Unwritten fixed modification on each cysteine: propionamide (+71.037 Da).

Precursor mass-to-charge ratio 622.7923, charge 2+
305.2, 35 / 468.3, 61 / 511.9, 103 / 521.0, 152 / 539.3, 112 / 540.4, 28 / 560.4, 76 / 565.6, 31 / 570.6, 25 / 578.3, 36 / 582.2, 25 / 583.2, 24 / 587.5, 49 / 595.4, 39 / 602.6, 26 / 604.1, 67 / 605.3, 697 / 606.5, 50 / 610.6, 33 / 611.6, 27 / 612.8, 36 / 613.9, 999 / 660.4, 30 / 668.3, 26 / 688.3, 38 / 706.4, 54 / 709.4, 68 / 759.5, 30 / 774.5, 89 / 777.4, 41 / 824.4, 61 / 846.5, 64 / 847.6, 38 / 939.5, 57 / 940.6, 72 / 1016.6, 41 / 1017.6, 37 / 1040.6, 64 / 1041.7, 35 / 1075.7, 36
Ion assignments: 613.9 = parent-H2O++; 521.0 = y10++; 539.3 = y5; 511.9 = y10-H2O++; 940.6 = b9; 709.4 = y7; 1040.6 = y10; 824.4 = y8; 468.3 = y4; 939.5 = y9; 706.4 = b7; 777.4 = b8; 688.3 = b7-H2O; 305.2 = y3; 1041.7 = y10 isotope; 759.5 = b8-H2O; 540.4 = y5 isotope
Best match: GFTDDGIAYGTK
Confidence in the match: 0.99
Modifications: none | Chemical formula: C55H81N13O20 | Calculated monoisotopic mass: 1243.5721 Da | Error: -1.6 ppm | Explained intensity: 56% | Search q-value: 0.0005 | Measured neutral mass: 1243.570 Da | Residues the ladder does not order: G1-F2, G6-I7, G10-K12

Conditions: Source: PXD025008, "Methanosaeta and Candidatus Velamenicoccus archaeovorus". Digestion enzyme: trypsin. The peptide ions were fragmented by CID; the mass spectrometer was LTQ Orbitrap Velos. MS2 resolution: low (0.5 m/z tolerance).